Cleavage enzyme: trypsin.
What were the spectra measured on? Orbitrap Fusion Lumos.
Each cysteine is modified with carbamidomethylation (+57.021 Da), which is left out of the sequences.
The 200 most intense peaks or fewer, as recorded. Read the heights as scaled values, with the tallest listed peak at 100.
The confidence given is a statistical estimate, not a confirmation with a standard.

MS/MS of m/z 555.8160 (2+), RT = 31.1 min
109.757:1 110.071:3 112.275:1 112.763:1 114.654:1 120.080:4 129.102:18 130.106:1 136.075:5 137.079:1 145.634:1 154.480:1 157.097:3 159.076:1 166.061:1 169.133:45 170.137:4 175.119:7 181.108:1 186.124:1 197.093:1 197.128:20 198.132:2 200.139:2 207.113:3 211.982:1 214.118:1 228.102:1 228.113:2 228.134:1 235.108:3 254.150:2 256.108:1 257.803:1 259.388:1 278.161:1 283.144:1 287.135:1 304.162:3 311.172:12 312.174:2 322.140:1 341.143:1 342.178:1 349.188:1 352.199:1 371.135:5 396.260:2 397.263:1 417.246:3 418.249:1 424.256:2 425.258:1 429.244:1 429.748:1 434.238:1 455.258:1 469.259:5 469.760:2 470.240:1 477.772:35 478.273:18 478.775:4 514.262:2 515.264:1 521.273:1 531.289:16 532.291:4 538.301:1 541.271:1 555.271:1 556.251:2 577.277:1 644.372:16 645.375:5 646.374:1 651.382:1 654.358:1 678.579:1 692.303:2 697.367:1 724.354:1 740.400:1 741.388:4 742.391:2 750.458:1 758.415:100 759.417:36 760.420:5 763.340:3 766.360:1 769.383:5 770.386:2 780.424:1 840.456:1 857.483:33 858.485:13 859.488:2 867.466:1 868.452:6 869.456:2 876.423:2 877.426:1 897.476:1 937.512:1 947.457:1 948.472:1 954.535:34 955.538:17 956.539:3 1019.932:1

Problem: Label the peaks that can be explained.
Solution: 175.119 (y1), 304.162 (y2), 417.246 (y3), 531.289 (y4), 644.372 (y5), 758.415 (y6), 857.483 (y7), 429.244 (y7 2+), 954.535 (y8), 477.772 (y8 2+), 157.097 (b2), 254.150 (b3), 287.135 (y2-NH3), 514.262 (y4-NH3), 740.400 (y6-H2O), 741.388 (y6-NH3), 840.456 (y7-NH3), 937.512 (y8-NH3), 469.259 (y8-NH3 2+), 129.102 (a2), 169.133 (int. VP-CO), 186.124 (int. VN-CO), 197.128 (int. VP), 200.139 (int. NI-CO), 214.118 (int. VN), 228.134 (int. NI), 311.172 (int. PVN), 342.178 (int. NIN), 424.256 (int. PVNI), 455.258 (int. NINI), 538.301 (int. PVNIN), 651.382 (int. PVNINI), 130.106 (a2 13C), 170.137 (int. VP-CO 13C), 198.132 (int. VP 13C), 312.174 (int. PVN 13C), 418.249 (y3 13C), 425.258 (int. PVNI 13C), 429.748 (y7 2+ 13C), 469.760 (y8-NH3 2+ 13C), 478.273 (y8 2+ 13C), 478.775 (y8 2+ 13C2), 515.264 (y4-NH3 13C), 532.291 (y4 13C), 645.375 (y5 13C), 646.374 (y5 13C2), 742.391 (y6-NH3 13C), 759.417 (y6 13C), 760.420 (y6 13C2), 858.485 (y7 13C), 859.488 (y7 13C2), 955.538 (y8 13C), 956.539 (y8 13C2)

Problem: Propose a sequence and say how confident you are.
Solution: GVPVNINIER
Confidence: 99%